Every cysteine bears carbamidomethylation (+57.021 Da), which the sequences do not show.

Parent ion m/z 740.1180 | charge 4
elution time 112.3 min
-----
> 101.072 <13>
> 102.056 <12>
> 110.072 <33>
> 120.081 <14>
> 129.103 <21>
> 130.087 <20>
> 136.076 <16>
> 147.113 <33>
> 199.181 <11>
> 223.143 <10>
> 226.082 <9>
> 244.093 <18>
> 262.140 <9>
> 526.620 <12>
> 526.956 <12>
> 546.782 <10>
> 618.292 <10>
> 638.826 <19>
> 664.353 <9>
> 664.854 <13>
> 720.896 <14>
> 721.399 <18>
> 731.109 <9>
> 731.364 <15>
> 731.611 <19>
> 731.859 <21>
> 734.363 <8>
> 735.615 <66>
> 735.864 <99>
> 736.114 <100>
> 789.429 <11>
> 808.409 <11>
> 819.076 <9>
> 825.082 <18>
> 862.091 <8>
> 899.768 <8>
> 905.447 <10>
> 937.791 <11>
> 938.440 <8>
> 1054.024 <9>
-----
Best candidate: ENLQHTQAEEEAHLLTQQRLYYDK 0.90
Elemental formula: C128H197N37O44
From protein: Serine/threonine-protein kinase TAO3 (TAOK3, Q9H2K8)
Protein's organism: Homo sapiens
Measured neutral mass: 2956.443 Da
Identified fragments: y1+ = 147.113; y2+ = 262.140; y10++ = 664.353; y11++ = 720.896; y12++ = 789.429; y12+++ = 526.620; y17++ = 1054.024; y20+++ = 825.082; y22+++ = 905.447; b2+ = 244.093; b23+++ = 937.791; y1-H2O+ = 129.103; y1-NH3+ = 130.087; b2-H2O+ = 226.082; a1+ = 102.056; parent-H2O++++ = 735.615; parent-NH3++++ = 735.864; imm Q = 101.072; imm H = 110.072; imm Y = 136.076; y12+++ isotope = 526.956; y10++ isotope = 664.854; y11++ isotope = 721.399; parent-NH3++++ isotope = 736.114

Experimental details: Sample organism: Homo sapiens. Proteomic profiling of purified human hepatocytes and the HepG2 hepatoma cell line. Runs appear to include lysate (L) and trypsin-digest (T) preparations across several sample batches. Recorded for this sample: method: Q Exactive, LC-MS/MS. The proteins were cleaved with trypsin. Fragmented using HCD.